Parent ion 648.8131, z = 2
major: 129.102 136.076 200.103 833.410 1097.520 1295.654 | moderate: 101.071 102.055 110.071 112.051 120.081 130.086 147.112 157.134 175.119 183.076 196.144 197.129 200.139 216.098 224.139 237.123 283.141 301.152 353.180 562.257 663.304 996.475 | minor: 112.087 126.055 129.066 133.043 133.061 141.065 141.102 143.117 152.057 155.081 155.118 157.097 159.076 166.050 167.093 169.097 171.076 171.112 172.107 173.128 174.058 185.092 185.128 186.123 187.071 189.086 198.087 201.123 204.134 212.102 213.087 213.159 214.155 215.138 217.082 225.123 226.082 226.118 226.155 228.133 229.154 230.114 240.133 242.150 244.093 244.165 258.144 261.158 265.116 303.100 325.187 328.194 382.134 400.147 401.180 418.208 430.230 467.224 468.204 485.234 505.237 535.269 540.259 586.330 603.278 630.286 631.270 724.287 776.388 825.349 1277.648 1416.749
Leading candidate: AQTYGLTGSQDR, 0.99
Mass error: +0.8 ppm | Source protein: Ubiquitin-like modifier-activating enzyme 1 (Uba1, Q02053) | Species: Mus musculus | Measured neutral mass: 1295.612 Da | Stretches of unproven order: A1-Q2, Q10-D11
Fragment matches: y1 (175.119), y3 (418.208), y4 (505.237), y5 (562.257), y6 (663.304), y7 (776.388), y8 (833.410), y9 (996.475), y10 (1097.520), b2 (200.103), b3 (301.152), y3-17 (401.180), y10-18^2+ (540.259), b2-17 (183.076), b3-18 (283.141), a2 (172.107), Q immonium (101.071), R-17 immonium (112.087), Y immonium (136.076)

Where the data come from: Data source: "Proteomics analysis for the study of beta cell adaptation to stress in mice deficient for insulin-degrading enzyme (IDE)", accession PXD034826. Species sampled: Mus musculus. Experimental condition: strain: NOD; material: pancreatic islets. Protease for the digest: trypsin. Recorded on timsTOF. These are deconvoluted peaks, so an ion of higher charge, the precursor included, can appear at its 1+ m/z.